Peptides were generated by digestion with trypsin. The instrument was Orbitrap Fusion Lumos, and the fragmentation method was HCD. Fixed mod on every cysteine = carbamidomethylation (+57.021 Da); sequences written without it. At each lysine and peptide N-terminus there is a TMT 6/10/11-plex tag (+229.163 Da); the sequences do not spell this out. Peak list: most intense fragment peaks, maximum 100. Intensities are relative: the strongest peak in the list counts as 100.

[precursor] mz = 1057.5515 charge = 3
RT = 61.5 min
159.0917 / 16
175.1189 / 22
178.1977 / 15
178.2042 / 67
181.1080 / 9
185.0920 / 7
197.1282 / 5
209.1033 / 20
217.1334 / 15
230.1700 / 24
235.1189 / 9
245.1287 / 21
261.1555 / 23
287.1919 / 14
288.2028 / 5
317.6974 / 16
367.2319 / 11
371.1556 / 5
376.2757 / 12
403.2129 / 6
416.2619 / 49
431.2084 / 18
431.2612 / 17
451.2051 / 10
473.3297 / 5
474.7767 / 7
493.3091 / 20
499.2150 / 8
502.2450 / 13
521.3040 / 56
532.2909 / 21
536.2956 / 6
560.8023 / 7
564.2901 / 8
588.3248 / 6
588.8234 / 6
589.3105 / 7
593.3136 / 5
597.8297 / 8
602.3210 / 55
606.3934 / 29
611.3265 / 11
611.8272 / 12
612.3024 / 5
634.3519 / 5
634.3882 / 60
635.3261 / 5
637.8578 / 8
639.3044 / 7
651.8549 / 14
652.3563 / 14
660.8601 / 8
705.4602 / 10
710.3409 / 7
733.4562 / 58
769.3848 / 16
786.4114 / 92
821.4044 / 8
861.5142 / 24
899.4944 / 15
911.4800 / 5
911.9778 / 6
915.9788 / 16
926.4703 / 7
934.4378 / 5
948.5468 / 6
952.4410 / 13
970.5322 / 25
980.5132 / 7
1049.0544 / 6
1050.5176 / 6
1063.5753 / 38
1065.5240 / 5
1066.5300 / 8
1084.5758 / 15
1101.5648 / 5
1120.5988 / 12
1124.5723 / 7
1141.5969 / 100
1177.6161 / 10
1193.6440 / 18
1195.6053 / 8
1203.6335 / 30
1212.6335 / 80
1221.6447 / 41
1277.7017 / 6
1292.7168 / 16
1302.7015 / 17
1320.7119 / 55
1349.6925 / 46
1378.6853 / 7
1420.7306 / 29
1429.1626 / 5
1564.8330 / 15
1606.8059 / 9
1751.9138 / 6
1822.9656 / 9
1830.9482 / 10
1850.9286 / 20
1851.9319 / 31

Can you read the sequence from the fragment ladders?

The precursor's neutral mass is 3169.633 Da, given m/z 1057.5515 and charge 3+.

y series, reading in from the C-terminus, initial value water plus a proton (19.018):
y1 175.1189: +156.1011 = R
y2 288.2028: +113.0839 = L/I
y3 416.2619: +128.0591 = Q
y5 602.3210: +186.0591 = a gap (could be A + D, or E + G, in either order)
y7 786.4114: +184.0904 = a gap (could be P + S, in either order)
y8 899.4944: +113.0830 = L/I
y9 970.5322: +71.0378 = A
y10 1084.5758: +114.0436 = N
y11 1141.5969: +57.0211 = G
y12 1212.6335: +71.0366 = A
y13 1349.6925: +137.0590 = H
y14 1420.7306: +71.0381 = A
y15 1606.8059: +186.0753 = W
y17 1850.9286: +244.1227 = a gap (could be F + P, or L/I + M, in either order)
The gap from the last y ion to the whole peptide (MH+) is 1319.71, which corresponds to an open gap

b series from the N-terminal end, starting value H+ (1.007):
b1 287.1919: +286.1846 = G with the terminal +229.16
b3 521.3040: +234.1121 = a gap (could be A + Y, or F + S, or H + P, in either order)
b4 634.3882: +113.0842 = L/I
b5 733.4562: +99.0680 = V
b6 861.5142: +128.0580 = Q
b7 948.5468: +87.0326 = S
b8 1063.5753: +115.0285 = D
b9 1120.5988: +57.0235 = G
b10 1221.6447: +101.0459 = T
b11 1320.7119: +99.0672 = V
b13 1564.8330: +244.1211 = a gap (could be F + P, or L/I + M, in either order)

So far the sequence reads G[234.1121]LVQSDGTV[244.1211]WAHAGNAL[184.0904][186.0591]QLR, with masses in place of the unread parts. Leu and Ile weigh the same, so both are written L.

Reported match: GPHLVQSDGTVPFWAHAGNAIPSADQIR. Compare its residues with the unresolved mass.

234.1121 = PH (calculated 234.112)
244.1211 = PF (calculated 244.121)
184.0904 = PS (calculated 184.085)
186.0591 = AD (calculated 186.064)
Whole peptide: calculated 3169.626 Da, measured 3169.633.

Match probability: 0.99
Peaks accounted for: y1 at 175.1189, y2 at 288.2028, y3 at 416.2619, y5 at 602.3210, y7 at 786.4114, y8 at 899.4944, y9 at 970.5322, y10 at 1084.5758, y11 at 1141.5969, y12 at 1212.6335, y13 at 1349.6925, y14 at 1420.7306, y15 at 1606.8059, y17 at 1850.9286, b1 at 287.1919, b3 at 521.3040, b3(2+) at 261.1555, b4 at 634.3882, b4(2+) at 317.6974, b5 at 733.4562, b5(2+) at 367.2319, b6 at 861.5142, b6(2+) at 431.2612, b7 at 948.5468, b7(2+) at 474.7767, b8 at 1063.5753, b8(2+) at 532.2909, b9 at 1120.5988, b9(2+) at 560.8023, b10 at 1221.6447, b10(2+) at 611.3265, b11 at 1320.7119, b11(2+) at 660.8601, b13 at 1564.8330, b15(2+) at 911.4800, y7-17 at 769.3848, y11-17 at 1124.5723, y12-17 at 1195.6053, b10-18 at 1203.6335, b11-18 at 1302.7015, b11-18(2+) at 651.8549, a3 at 493.3091, a4 at 606.3934, a5 at 705.4602, a10 at 1193.6440, a11 at 1292.7168, internal AH-28 at 181.1080, internal PS at 185.0920, internal VP at 197.1282, internal AH at 209.1033, internal PF-28 at 217.1334, internal PH at 235.1189, internal PF at 245.1287, internal PSAD at 371.1556, internal PFW at 431.2084, internal PSADQ at 499.2150, internal PFWA at 502.2450, internal PSADQI at 612.3024, internal PFWAH at 639.3044, internal PFWAHA at 710.3409, imm. W at 159.0917, whole tag at 230.1700, b10(2+) M+1 at 611.8272, b11-18(2+) M+1 at 652.3563, b15(2+) M+1 at 911.9778, y17 M+1 at 1851.9319